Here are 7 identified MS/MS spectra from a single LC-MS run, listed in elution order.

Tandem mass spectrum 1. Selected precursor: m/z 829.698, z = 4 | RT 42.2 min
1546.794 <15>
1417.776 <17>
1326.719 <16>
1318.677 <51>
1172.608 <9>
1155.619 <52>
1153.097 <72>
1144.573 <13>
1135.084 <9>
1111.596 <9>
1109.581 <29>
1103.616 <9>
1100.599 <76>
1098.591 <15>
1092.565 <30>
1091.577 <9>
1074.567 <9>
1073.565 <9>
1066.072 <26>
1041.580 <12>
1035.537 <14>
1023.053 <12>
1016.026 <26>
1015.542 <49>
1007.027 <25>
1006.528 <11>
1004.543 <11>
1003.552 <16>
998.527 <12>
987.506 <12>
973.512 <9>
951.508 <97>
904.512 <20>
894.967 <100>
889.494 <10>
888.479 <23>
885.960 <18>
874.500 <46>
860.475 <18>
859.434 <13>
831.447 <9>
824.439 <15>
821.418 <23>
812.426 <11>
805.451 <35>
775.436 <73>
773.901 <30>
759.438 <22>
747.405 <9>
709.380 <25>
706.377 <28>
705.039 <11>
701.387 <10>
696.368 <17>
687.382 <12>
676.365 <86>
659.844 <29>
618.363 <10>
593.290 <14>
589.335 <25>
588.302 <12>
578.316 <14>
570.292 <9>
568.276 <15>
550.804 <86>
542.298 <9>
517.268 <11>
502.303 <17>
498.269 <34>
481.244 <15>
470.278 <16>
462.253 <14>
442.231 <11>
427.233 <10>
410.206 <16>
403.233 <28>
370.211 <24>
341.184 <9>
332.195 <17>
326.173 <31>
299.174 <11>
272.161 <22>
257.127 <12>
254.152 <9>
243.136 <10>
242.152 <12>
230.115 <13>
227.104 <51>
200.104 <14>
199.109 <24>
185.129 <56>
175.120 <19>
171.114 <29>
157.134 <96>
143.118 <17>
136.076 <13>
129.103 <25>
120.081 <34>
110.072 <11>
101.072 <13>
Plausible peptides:
1. AVAQGAPTPESTFVLEKFGLTAPEVVSSVAGQK [0.99]
Explained intensity: 33%; Protein: inorganic diphosphatase (ppaC, Q72BJ9); Protein's organism: Nitratidesulfovibrio vulgaris; Observed mass: 3314.763 Da
Peak labels:
- imm. Q, 101.072
- imm. F, 120.081
- y1-18, 129.103
- a2, 143.118
- b2, 171.114
- b3, 242.152
- internal AQG, 257.127
- internal VAQ, 299.174
- internal PEV, 326.173
- y3, 332.195
- b4, 370.211
- y4, 403.233
- b5-17, 410.206
- b5, 427.233
- a6, 470.278
- b6-17, 481.244
- b6, 498.269
- y5, 502.303
- y11(2+), 550.804
- y6, 589.335
- y7, 676.365
- b8, 696.368
- y8, 775.436
- y9, 874.500
- y10, 1003.552
- y11, 1100.599
- y21(2+), 1103.616
Apparently also in the isolation window: ALSSTQIELEVYGGHVVLMGMVR [z=3] - y1 175.120, b2 185.129, b3 272.161, y4 462.253, b6 588.302, y5 593.290, b7 701.387, y6 706.377, y7 805.451, y8 904.512, y9 1041.580, y10 1098.591, y11 1155.619, y12 1318.677, y14 1546.794

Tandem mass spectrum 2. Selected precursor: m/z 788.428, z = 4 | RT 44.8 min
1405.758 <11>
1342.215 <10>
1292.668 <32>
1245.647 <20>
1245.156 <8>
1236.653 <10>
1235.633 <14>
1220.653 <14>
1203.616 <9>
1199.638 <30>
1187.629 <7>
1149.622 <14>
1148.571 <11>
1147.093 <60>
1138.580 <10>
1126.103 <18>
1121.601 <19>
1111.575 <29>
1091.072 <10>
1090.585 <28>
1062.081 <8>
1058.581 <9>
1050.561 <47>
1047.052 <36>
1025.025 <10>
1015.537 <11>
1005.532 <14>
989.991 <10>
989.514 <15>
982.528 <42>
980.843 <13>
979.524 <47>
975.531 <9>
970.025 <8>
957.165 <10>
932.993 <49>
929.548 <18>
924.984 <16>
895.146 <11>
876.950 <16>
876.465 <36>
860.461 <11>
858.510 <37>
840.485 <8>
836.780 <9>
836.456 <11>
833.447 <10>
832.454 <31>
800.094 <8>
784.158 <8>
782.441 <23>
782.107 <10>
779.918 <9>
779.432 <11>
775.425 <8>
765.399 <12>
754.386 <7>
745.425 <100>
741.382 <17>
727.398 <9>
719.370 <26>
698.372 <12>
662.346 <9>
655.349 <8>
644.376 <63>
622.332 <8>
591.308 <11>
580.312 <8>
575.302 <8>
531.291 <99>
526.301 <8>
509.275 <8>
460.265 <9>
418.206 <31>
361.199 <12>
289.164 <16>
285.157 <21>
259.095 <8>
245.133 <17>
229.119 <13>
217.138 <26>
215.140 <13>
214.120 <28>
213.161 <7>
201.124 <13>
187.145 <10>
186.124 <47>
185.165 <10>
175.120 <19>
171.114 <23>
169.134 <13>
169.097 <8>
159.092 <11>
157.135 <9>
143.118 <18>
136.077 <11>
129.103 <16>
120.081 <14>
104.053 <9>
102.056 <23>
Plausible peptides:
1. LMANQNNTGKKHETLAIVEEALTIIENR [0.90]
Explained intensity: 49%; Protein: Small ribosomal subunit protein uS7 (rps7, Q6LXI3); Protein's organism: Methanococcus maripaludis; Observed mass: 3149.683 Da
Peak labels:
- imm. E, 102.056
- imm. M, 104.053
- y1, 175.120
- internal IV-28, 185.165
- internal GK, 186.124
- internal TL-28, 187.145
- internal VE-28, 201.124
- internal IV, 213.161
- internal TL, 215.140
- a2, 217.138
- internal VE, 229.119
- b2, 245.133
- internal EE, 259.095
- y2, 289.164
- y3, 418.206
- y4, 531.291
- b17(3+), 622.332
- y5, 644.376
- b18(3+), 655.349
- b19(3+), 698.372
- y13-17(2+), 727.398
- b20(3+), 741.382
- y6, 745.425
- p-17(4+), 784.158
- y7, 858.510
- y8, 929.548
- b17(2+), 932.993
- b18(2+), 982.528
- b19(2+), 1047.052
- y9, 1058.581
- b20(2+), 1111.575
- b21-17(2+), 1138.580
- b21(2+), 1147.093
- y10, 1187.629
- b23-18(2+), 1245.156
- b23-17(2+), 1245.647

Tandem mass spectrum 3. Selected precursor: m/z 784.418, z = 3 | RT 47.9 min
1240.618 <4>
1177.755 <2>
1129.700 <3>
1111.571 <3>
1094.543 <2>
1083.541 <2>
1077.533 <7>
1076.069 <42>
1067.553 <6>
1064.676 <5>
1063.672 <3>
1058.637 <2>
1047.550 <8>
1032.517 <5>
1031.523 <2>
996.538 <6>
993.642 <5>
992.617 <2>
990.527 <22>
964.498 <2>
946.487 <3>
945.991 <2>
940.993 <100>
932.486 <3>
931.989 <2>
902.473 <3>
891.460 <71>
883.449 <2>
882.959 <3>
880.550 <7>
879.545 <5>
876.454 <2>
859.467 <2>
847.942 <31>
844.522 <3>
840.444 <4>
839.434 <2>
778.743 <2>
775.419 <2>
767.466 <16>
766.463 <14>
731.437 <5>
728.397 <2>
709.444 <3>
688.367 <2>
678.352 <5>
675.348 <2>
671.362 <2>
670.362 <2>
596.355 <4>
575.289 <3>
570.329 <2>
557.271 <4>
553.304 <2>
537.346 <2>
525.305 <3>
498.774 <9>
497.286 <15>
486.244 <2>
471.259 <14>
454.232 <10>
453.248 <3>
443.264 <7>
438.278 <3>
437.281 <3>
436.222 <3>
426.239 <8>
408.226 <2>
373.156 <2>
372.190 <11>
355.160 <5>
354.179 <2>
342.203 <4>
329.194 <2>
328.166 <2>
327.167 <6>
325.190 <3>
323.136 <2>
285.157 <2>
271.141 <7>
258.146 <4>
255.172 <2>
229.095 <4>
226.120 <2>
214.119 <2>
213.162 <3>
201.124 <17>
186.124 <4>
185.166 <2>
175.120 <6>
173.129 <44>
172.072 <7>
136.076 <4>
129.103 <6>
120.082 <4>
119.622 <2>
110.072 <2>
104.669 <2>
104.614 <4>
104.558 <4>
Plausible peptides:
1. SLGNVVSPLEMIDRYGLNAFR [0.99]
Explained intensity: 67%; Protein: Methionine--tRNA ligase (metG, Q72AE2); Protein's organism: Nitratidesulfovibrio vulgaris; Observed mass: 2350.232 Da
Peak labels:
- imm. F, 120.082
- imm. Y, 136.076
- internal GN, 172.072
- a2, 173.129
- y1, 175.120
- internal NV-28, 186.124
- b2, 201.124
- internal NV, 214.119
- b3, 258.146
- internal GNV, 271.141
- internal LGN, 285.157
- b4-18, 354.179
- b4-17, 355.160
- b4, 372.190
- a5, 443.264
- b5-18, 453.248
- b5-17, 454.232
- b5, 471.259
- y8(2+), 498.774
- b6-17, 553.304
- b6, 570.329
- y11(2+), 678.352
- p-17(3+), 778.743
- y14-17(2+), 839.434
- y7, 840.444
- y14(2+), 847.942
- y15(2+), 891.460
- y16-18(2+), 931.989
- y16-17(2+), 932.486
- y16(2+), 940.993
- y17(2+), 990.527
- b10, 996.538
- y18(2+), 1047.550
- y19-17(2+), 1067.553
- y19(2+), 1076.069
- y9-17, 1094.543
- y9, 1111.571

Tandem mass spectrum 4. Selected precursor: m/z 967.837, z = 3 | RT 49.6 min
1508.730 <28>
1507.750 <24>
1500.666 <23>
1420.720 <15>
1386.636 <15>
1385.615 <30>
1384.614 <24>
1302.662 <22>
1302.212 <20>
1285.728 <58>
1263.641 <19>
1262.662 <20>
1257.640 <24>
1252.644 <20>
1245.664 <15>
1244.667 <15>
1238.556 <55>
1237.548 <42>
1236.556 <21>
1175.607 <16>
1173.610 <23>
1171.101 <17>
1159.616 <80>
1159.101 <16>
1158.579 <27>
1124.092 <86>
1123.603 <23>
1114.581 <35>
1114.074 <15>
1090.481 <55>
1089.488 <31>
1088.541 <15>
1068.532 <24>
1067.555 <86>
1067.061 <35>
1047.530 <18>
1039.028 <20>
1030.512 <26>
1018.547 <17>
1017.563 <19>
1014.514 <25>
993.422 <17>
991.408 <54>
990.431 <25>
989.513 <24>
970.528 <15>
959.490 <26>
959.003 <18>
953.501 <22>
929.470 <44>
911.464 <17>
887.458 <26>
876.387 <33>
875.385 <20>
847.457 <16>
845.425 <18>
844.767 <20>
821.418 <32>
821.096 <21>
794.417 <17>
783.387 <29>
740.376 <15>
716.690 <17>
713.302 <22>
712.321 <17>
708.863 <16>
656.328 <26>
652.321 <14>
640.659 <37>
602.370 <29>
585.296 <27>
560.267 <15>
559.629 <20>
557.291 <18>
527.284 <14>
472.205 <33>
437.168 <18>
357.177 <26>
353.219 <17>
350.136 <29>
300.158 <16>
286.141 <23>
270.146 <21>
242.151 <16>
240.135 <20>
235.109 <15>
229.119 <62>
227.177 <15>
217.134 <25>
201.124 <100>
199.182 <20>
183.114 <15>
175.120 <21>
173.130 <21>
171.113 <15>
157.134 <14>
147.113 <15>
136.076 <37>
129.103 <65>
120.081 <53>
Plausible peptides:
1. DLADGLALGVDAVALSYVQTPDDIRDAK [0.99]
Explained intensity: 33%; Protein: Pyruvate kinase (pyk, Q728T8); Protein's organism: Nitratidesulfovibrio vulgaris; Observed mass: 2900.489 Da
Peak labels:
- y1-18, 129.103
- imm. Y, 136.076
- y1, 147.113
- a2, 201.124
- b2, 229.119
- internal GLA, 242.151
- internal DGL, 286.141
- b3, 300.158
- internal LADG, 357.177
- b5, 472.205
- b6, 585.296
- y5, 602.370
- b7, 656.328
- y16-17(2+), 887.458
- y8-18, 911.464
- y8, 929.470
- y9, 1030.512
- y20(2+), 1067.061
- y20(2+) isotope, 1067.555
- y21-18(2+), 1114.581
- y21(2+), 1123.603
- y10, 1158.579
- y22(2+), 1159.101
- y11, 1257.640
- b14-18, 1263.641
- y12, 1420.720
- y13, 1507.750

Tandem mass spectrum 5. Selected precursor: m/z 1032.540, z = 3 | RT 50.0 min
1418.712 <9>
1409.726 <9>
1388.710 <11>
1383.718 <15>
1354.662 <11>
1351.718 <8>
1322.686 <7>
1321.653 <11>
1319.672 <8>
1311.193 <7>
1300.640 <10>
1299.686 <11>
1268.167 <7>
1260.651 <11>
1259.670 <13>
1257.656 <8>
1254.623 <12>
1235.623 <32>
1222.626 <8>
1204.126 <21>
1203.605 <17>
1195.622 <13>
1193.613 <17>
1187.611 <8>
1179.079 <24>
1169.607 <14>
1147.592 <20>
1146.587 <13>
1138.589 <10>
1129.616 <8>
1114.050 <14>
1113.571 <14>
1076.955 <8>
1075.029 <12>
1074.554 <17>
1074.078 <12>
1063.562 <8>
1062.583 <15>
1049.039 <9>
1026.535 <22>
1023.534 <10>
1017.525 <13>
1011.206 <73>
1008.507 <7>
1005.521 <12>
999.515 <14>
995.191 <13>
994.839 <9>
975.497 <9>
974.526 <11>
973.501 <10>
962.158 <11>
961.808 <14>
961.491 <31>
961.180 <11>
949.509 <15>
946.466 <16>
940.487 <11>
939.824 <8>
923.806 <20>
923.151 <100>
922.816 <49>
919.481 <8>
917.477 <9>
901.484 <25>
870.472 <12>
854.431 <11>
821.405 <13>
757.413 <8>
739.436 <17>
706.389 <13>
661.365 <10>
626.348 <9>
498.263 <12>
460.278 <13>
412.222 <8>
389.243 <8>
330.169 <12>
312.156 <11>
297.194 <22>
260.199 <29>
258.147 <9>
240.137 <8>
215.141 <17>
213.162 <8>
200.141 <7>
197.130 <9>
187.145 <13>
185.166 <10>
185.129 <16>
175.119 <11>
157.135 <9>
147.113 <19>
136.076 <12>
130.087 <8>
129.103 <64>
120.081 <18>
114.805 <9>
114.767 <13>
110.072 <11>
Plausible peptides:
1. ITDPAKLMEFIEQEEKMLKDM(ox)VAEIK [0.99]
Explained intensity: 57%; Observed mass: 3094.598 Da
Peak labels:
- imm. F, 120.081
- y1-18, 129.103
- y1-17, 130.087
- y1, 147.113
- a2, 187.145
- b2-18, 197.130
- b2, 215.141
- y2, 260.199
- internal PAK, 297.194
- b3-18, 312.156
- b3, 330.169
- y3, 389.243
- internal DPAK, 412.222
- y4, 460.278
- b5, 498.263
- b6, 626.348
- y11(2+), 661.365
- y6, 706.389
- b7, 739.436
- y7-64, 757.413
- y7, 821.405
- y14(2+), 854.431
- b8, 870.472
- y23(3+), 922.816
- y23(3+) isotope, 923.151
- y8, 949.509
- y16(2+), 975.497
- y25(3+), 994.839
- b9, 999.515
- b17-18(2+), 1008.507
- p-64(3+), 1011.206
- p-18(3+), 1026.535
- y17(2+), 1049.039
- y9, 1062.583
- y18(2+), 1113.571
- b10, 1146.587
- y19(2+), 1179.079
- y10, 1193.613
- b20(2+), 1195.622
- y20(2+), 1235.623
- b11, 1259.670
- y21(2+), 1299.686
- y23-64(2+), 1351.718
- y23(2+), 1383.718
- b12, 1388.710
- b24(2+), 1418.712

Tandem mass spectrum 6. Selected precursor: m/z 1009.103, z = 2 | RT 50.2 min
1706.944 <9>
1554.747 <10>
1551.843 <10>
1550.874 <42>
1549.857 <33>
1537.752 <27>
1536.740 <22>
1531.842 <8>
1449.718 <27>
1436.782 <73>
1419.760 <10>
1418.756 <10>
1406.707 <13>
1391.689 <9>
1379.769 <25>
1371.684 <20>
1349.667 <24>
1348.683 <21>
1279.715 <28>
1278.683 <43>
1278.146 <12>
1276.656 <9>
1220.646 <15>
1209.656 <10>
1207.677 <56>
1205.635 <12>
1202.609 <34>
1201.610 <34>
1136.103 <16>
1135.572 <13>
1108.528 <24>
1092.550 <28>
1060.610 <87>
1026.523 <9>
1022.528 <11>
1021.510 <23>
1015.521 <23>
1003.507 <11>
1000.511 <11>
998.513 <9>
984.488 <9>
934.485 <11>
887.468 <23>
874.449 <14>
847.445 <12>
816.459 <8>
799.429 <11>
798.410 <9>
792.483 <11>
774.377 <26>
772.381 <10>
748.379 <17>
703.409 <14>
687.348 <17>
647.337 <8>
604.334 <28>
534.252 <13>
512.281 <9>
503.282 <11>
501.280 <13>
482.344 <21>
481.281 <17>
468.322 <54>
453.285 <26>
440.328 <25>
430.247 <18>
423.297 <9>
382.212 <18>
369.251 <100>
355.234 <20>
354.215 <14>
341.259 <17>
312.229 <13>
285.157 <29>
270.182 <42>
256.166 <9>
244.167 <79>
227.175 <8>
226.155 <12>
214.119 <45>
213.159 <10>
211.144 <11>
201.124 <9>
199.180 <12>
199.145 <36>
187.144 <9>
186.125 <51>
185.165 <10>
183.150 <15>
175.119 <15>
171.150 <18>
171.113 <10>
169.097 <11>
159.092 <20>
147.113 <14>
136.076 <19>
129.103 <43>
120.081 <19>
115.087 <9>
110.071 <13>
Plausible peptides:
1. VVIGVLGTAFPFIVTGTTPK [0.90]
Explained intensity: 41%; Protein: CDC48 cell division cycle protein family member (MMP0176, Q6M0U2); Protein's organism: Methanococcus maripaludis; Observed mass: 2016.191 Da
Peak labels:
- imm. F, 120.081
- y1-18, 129.103
- y1, 147.113
- a2, 171.150
- b2, 199.145
- y2-18, 226.155
- y2, 244.167
- internal VIG, 270.182
- b3, 312.229
- a4, 341.259
- b4, 369.251
- a5, 440.328
- b5, 468.322
- y5, 503.282
- y6, 604.334
- y7, 703.409
- y16-17(2+), 816.459
- y10, 1060.610
- y11, 1207.677
- y13, 1379.769
- y14-17, 1419.760
- y14, 1436.782
- y15-18, 1531.842
- y15, 1549.857
- y15 isotope, 1550.874
Apparently also in the isolation window: VGGGPLSTFWQLSGEAWPK [z=2] - b3 214.119, y3 430.247, b6 481.281, y6 687.348, y7 774.377, y8 887.468, y9 1015.521, y10 1201.610, y11 1348.683, y12 1449.718

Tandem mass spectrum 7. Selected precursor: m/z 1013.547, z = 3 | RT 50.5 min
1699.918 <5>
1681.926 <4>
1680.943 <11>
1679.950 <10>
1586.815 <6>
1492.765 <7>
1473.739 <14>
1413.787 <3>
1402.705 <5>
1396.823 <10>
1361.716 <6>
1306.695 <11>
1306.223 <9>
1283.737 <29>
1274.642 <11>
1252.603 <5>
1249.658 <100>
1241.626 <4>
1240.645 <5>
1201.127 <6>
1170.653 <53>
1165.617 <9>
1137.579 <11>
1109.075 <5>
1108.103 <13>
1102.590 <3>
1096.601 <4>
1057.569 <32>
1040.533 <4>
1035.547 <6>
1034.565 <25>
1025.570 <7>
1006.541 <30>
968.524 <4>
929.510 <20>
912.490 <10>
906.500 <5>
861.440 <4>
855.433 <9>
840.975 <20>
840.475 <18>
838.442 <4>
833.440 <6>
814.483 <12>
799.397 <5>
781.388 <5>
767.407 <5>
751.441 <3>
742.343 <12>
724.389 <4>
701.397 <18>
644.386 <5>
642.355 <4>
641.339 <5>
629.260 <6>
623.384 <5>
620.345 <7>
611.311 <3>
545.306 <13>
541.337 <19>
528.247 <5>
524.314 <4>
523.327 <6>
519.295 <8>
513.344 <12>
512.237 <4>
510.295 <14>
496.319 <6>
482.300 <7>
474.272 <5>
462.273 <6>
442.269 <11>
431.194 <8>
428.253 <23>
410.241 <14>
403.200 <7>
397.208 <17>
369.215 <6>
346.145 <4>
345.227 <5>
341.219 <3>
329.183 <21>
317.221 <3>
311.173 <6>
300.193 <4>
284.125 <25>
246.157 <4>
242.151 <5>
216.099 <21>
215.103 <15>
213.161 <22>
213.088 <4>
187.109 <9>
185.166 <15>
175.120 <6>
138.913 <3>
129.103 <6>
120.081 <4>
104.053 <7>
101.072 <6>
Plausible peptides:
1. VLSQLPADFPASILIAQHMPAAFTGPFAK [0.99]
Explained intensity: 51%; Protein: Protein-glutamate methylesterase/protein-glutamine glutaminase 2 (cheB2, P62637); Protein's organism: Nitratidesulfovibrio vulgaris; Observed mass: 3037.619 Da
Peak labels:
- imm. Q, 101.072
- imm. M, 104.053
- imm. F, 120.081
- y1-18, 129.103
- a2, 185.166
- b2, 213.161
- internal PAD, 284.125
- b3, 300.193
- internal LSQ-18, 311.173
- internal LSQ, 329.183
- internal PASI, 369.215
- internal LPAD, 397.208
- internal FPAS, 403.200
- b4-18, 410.241
- b4, 428.253
- internal PADF, 431.194
- internal LSQL, 442.269
- y4, 462.273
- internal PASIL, 482.300
- a5, 513.344
- y5, 519.295
- b5-18, 523.327
- b5-17, 524.314
- internal PADFP, 528.247
- b5, 541.337
- y6, 620.345
- y7, 767.407
- y8, 838.442
- y10, 1006.541
- y20-18(2+), 1025.570
- y20(2+), 1034.565
- y21(2+), 1108.103
- y11, 1137.579
- y22(2+), 1165.617
- y23(2+), 1201.127
- y24-18(2+), 1240.645
- y24(2+), 1249.658
- y12, 1274.642
- y26-17(2+), 1361.716
- y13, 1402.705
- y14, 1473.739
- y15, 1586.815
- y16, 1699.918

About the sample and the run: Species in the dataset: Nitratidesulfovibrio vulgaris str. Hildenborough and Methanococcus maripaludis S2. Conditions of this sample: material: whole cells; medium: CCMA medium, anaerobic, 37 °C; time: stationary phase. Digestion protease: trypsin. Run on Orbitrap Exploris 480, fragmented with HCD.